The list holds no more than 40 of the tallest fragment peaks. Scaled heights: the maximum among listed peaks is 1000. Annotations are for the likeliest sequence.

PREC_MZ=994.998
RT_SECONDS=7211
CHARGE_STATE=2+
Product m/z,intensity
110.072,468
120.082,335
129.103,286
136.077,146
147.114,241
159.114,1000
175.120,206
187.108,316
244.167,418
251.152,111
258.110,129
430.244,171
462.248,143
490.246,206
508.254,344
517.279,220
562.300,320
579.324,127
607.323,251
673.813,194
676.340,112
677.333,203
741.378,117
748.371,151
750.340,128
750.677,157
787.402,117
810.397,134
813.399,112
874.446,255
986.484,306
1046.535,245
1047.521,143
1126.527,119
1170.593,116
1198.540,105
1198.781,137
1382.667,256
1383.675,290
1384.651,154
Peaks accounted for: VS-CO internal (159.11); imm(H) (110.07); y_2 (244.17); b_4 (508.25); imm(F) (120.08); y_5 (562.30); VS internal (187.11); precursor-NH3^2 (986.48); y_13 iso1 (1383.68); y_1-H2O (129.10); y_13 (1382.67); b_5 (607.32); y_1 (147.11); b_4-H2O (490.25); y_6 (677.33); y_7 (748.37); b_2 (258.11); y_14^2 (741.38); b_6-H2O (676.34); LH internal (251.15)
Best match: EQLHVSAVETFAN(deam)GNFPK (probable, 90%)
Chemical formula: C89H133N23O29
Calculated mass: 1987.9640 Da
Order not fixed by the main ion series: E1-Q2, L3-H4, S6-F11, G14-F16

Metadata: The analysed material came from Homo sapiens. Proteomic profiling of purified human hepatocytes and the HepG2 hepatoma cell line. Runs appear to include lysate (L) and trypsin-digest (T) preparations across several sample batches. Sample details: method: Q Exactive, LC-MS/MS. The protease here was trypsin. The technique used to fragment the peptides was HCD.